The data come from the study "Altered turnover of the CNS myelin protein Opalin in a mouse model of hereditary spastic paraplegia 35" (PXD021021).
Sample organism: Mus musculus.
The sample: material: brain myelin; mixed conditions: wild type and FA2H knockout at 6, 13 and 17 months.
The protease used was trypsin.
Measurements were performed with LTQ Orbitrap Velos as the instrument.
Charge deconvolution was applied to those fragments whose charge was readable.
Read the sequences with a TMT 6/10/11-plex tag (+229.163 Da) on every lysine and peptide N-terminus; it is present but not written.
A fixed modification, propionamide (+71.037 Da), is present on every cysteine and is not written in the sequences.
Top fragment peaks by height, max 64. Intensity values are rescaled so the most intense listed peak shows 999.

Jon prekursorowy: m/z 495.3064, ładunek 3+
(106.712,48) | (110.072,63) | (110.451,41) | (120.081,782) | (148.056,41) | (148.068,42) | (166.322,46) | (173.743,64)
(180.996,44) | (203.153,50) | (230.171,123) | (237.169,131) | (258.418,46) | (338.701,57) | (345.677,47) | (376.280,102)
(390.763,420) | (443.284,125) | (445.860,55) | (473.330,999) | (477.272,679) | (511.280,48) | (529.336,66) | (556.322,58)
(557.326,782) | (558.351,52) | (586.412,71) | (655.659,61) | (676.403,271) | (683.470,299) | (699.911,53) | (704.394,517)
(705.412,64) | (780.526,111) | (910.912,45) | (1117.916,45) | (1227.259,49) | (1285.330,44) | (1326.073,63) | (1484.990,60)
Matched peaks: 473.330 = y2; 557.326 = b3; 120.081 = imm. F; 704.394 = b4; 390.763 = y5²⁺; 683.470 = y4; 676.403 = a4; 237.169 = y2²⁺; 443.284 = b2; 230.171 = whole tag; 780.526 = y5; 376.280 = y1; 586.412 = y3; 529.336 = a3
Hits:
1. VNNFPPLPK	0.99
Mods: only the fixed ones
Chemical formula: C65[13C]8H116N14[15N]2O16
Monoisotopic mass: 1482.8964 Da
Precursor error: +0.6 ppm
Intensity explained: 71%
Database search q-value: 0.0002
Taxon: Mus musculus
Precursor neutral mass: 1482.897 Da